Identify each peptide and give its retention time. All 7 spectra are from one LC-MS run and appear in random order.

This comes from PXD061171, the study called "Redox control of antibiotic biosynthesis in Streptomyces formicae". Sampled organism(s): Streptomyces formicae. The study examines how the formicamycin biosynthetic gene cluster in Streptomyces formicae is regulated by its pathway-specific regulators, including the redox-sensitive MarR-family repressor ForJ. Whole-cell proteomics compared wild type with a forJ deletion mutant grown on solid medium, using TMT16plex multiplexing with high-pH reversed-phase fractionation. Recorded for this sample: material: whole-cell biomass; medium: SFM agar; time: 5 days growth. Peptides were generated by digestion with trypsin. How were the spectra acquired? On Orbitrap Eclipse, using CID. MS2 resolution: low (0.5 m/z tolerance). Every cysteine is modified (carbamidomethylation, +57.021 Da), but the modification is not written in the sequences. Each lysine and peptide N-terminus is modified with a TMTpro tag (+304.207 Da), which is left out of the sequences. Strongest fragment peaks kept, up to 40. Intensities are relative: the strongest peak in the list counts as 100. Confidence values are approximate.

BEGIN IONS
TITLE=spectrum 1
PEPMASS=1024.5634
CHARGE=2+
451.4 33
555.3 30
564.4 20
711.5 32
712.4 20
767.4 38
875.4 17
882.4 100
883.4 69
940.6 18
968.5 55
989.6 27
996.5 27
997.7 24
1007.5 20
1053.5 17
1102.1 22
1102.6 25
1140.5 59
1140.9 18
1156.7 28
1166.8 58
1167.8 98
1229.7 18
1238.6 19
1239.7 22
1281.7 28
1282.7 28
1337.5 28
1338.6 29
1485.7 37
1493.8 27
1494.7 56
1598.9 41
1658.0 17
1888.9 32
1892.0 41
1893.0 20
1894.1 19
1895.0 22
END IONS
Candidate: SYPDDGLGEVFLK 99%
Peak identities:
- b(5), 882.4
- b(5) M+1, 883.4
- y(8), 1166.8
- b(4), 767.4
- y(1), 451.4
- y(3), 711.5
- b(2), 555.3
- b(10) M+1, 1338.6
- b(10), 1337.5
- y(9), 1281.7
- y(6), 996.5
- y(11), 1493.8
- y(2), 564.4
- b(9), 1238.6
tR = 88.7 min

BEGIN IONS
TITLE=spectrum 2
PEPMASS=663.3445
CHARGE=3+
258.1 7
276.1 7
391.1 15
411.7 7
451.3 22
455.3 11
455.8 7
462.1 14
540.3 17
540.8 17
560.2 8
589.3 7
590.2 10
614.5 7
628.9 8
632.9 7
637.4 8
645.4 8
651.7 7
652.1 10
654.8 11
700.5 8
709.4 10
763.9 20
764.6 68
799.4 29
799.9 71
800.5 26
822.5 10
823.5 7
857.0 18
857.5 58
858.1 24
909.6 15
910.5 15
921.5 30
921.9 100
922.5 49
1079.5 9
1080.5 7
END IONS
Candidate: WAFLSPLAAHGAADEQ 99%
Peak identities:
- b(15)^2, 921.9
- b(13)^2, 799.9
- b(12)^2, 763.9
- b(14)^2, 857.0
- y(11)^2, 540.3
- b(5), 909.6
- y(3), 391.1
- y(4), 462.1
- b(5)^2, 455.3
- b(4), 822.5
- y(6), 590.2
- b(3), 709.4
- y(11), 1079.5
- y(11) M+1, 1080.5
- y(2)-H2O, 258.1
- y(2), 276.1
- b(4) M+1, 823.5
tR = 93.6 min

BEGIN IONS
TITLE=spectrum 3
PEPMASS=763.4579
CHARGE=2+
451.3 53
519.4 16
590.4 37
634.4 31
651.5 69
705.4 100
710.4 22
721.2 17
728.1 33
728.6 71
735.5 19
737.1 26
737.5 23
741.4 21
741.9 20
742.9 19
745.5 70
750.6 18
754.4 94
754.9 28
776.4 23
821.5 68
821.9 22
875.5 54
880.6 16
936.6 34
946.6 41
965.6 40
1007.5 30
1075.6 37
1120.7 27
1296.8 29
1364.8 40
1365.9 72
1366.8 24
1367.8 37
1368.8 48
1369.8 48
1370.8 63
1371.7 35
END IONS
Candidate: TLADAVAEK 99%
Peak identities:
- b(4), 705.4
- prec-H2O^2, 754.4
- y(3), 651.5
- y(5), 821.5
- b(6), 875.5
- y(1), 451.3
- b(7), 946.6
- b(3), 590.4
- b(8), 1075.6
- y(6), 936.6
- y(7), 1007.5
- y(8), 1120.7
- b(5), 776.4
- y(4), 750.6
- b(2), 519.4
tR = 66.3 min

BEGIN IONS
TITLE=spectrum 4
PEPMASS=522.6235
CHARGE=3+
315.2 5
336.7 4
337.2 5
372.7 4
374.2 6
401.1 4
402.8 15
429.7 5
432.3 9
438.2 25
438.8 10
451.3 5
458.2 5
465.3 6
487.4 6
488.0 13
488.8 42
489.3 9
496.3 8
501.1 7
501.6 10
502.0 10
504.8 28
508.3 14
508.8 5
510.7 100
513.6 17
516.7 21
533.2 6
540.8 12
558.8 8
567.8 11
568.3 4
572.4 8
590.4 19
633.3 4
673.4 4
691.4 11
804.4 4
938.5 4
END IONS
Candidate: VAGTGGGATGTGTVR 99%
Peak identities:
- b(9)^2, 488.8
- b(8)^2, 438.2
- prec-H2O^3, 516.7
- y(6), 590.4
- b(7)^2, 402.8
- b(10)-H2O^2, 508.3
- y(7), 691.4
- b(11)^2, 567.8
- y(4), 432.3
- b(11)-H2O^2, 558.8
- y(6)-H2O, 572.4
- y(5), 533.2
- b(7), 804.4
- b(4), 633.3
tR = 41.5 min

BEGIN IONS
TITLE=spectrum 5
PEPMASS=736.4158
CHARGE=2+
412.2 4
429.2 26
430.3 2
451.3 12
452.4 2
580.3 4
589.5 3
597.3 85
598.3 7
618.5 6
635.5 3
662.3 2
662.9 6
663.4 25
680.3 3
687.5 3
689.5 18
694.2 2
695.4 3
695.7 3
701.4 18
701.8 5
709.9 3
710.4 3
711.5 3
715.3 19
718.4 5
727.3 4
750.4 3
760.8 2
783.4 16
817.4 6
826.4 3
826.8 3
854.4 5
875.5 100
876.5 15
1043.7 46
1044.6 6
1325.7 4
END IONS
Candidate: SIIAWPAPNAQ 99%
Peak identities:
- b(5), 875.5
- y(6), 597.3
- b(7), 1043.7
- y(4), 429.2
- b(4), 689.5
- y(7), 783.4
- b(5) M+1, 876.5
- y(6) M+1, 598.3
- b(7) M+1, 1044.6
- b(3), 618.5
- y(8), 854.4
- y(6)-NH3, 580.3
- b(10), 1325.7
- y(4)-NH3, 412.2
- y(4) M+1, 430.3
tR = 85.3 min

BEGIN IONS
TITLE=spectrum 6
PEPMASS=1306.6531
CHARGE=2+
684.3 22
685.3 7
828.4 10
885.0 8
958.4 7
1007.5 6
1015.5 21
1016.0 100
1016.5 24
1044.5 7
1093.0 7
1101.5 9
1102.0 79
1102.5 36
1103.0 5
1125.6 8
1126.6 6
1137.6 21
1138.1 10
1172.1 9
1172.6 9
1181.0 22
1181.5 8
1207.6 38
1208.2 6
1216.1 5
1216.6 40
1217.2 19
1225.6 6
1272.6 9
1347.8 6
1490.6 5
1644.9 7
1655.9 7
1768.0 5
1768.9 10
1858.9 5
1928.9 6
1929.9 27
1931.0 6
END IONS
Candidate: YTDATIRPWFVLFDGDASAY 99%
Peak identities:
- b(14)^2, 1016.0
- b(16)^2, 1102.0
- b(3), 684.3
- b(18)^2, 1181.0
- b(17)^2, 1137.6
- b(7), 1125.6
- b(3) M+1, 685.3
- y(9), 958.4
- y(17), 1928.9
- b(7) M+1, 1126.6
- b(12), 1768.0
- b(19)^2, 1216.1
tR = 107.9 min

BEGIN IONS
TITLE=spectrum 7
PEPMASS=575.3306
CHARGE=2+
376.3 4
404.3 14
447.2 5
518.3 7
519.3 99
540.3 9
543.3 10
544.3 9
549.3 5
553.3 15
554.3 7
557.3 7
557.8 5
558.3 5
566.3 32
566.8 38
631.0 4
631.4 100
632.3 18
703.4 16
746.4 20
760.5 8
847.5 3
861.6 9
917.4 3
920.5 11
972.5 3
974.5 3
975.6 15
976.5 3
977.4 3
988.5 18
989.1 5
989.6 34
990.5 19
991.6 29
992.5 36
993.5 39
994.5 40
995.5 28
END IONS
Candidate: VDLAGTNR 99%
Peak identities:
- y(6), 631.4
- b(2), 519.3
- prec-H2O^2, 566.3
- y(7), 746.4
- b(4), 703.4
- b(7), 975.6
- b(1), 404.3
- b(6), 861.6
- b(5), 760.5
- y(5), 518.3
- y(4), 447.2
- a(1), 376.3
- b(7) M+1, 976.5
tR = 50.4 min